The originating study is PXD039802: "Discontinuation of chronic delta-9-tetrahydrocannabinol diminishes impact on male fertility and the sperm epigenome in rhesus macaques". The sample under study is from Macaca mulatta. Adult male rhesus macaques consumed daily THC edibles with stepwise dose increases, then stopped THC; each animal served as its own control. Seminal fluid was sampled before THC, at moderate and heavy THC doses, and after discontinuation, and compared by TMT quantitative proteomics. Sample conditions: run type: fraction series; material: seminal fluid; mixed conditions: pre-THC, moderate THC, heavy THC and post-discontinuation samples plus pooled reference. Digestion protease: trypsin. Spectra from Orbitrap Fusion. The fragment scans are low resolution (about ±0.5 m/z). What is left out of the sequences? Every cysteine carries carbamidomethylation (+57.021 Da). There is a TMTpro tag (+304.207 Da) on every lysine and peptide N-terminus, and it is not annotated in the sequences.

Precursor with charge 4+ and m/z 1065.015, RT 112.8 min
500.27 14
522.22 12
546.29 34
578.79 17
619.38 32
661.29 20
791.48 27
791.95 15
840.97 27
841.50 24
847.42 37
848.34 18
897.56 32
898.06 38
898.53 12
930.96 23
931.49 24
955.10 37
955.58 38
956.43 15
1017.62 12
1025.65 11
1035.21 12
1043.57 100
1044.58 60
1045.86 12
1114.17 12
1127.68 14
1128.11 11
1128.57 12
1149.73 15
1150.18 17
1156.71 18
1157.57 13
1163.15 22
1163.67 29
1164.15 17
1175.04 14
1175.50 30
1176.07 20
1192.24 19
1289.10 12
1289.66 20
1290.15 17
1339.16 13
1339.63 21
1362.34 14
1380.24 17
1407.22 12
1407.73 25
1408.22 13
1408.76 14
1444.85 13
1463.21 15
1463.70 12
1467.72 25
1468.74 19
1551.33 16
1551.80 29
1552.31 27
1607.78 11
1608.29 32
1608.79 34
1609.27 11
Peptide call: GAWPSTLLSVQHVLDCANAGSCEGGNDLPVWDYAHR - 90%
Modifications: only the fixed ones
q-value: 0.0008
Source protein: Cathepsin Z (CTSZ, G7N4B3)
Protein positions: 111-146
Taxon: Macaca mulatta
Observed mass: 4256.031 Da
Stretches of unproven order: G1-W3, P4-L7, L8-Q11, A17-N18, G20-G24, G25-D27, P29-V30, Y33-R36
Labelled peaks: 546.29 = y4, 578.79 = y9++, 619.38 = b3, 661.29 = y5, 791.48 = b12++, 840.97 = b13++, 847.42 = y6, 848.34 = y6 isotope, 897.56 = b14++, 955.10 = b15++, 1017.62 = b7, 1035.21 = b16++, 1043.57 = y8, 1044.58 = y8 isotope, 1127.68 = b18++, 1156.71 = y9, 1157.57 = y9 isotope, 1163.15 = b19++, 1175.04 = y21++, 1289.10 = y23++, 1407.22 = y25++, 1408.22 = b24++, 1444.85 = b11, 1551.33 = b27++, 1607.78 = b28++